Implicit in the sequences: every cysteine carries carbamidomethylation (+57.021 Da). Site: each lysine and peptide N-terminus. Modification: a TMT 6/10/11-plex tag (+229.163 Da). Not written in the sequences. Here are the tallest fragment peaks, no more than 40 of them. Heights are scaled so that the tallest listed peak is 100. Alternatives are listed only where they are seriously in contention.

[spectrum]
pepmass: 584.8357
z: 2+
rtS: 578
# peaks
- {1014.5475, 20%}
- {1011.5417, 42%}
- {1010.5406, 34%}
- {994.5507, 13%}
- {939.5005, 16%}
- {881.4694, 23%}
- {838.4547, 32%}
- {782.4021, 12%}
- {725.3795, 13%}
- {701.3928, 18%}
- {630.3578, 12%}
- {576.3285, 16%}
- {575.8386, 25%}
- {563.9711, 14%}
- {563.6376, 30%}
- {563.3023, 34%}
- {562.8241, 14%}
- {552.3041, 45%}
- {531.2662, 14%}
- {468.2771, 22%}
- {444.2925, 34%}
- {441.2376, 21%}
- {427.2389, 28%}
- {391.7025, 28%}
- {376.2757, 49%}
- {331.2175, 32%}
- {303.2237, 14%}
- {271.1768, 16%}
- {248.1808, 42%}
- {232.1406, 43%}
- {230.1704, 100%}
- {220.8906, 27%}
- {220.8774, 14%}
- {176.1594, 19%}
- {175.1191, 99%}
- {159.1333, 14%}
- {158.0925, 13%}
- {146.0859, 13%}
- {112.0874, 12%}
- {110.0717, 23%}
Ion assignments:
y1 +R: 175.1191
y4 +GVI: 444.2925
y6 +GE: 630.3578
y7 +A: 701.3928
y8 +H: 838.4547
b1 +T: 331.2175
b2 +H: 468.2771
b5 +AGE: 725.3795
b6 +G: 782.4021
b6^2: 391.7025
b7 +V: 881.4694
b7^2: 441.2376
b8 +I: 994.5507
y1-NH3: 158.0925
y2-NH3: 271.1768
a1: 303.2237
p-NH3^2: 576.3285
H immonium: 110.0717
R-NH3 immonium: 112.0874
cleaved tag: 230.1704
Candidates: {"THAGEGVIR": "99%"}
Elemental formula: C47[13C]4H86N15[15N]O15
Precursor error: +0.5 ppm
Share of listed intensity explained: 51%
Backbone bonds with an ion: 7 of 8
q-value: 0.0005
Order not shown by the fragments: G4-E5

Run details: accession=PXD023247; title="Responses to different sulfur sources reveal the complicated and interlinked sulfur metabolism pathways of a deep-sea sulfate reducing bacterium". This sample is of Oceanidesulfovibrio marinus origin. Sample details: run type: fraction series; strain: CS1; material: cells. The enzyme used for digestion was trypsin. Acquisition details: instrument Q Exactive Plus, fragmentation HCD.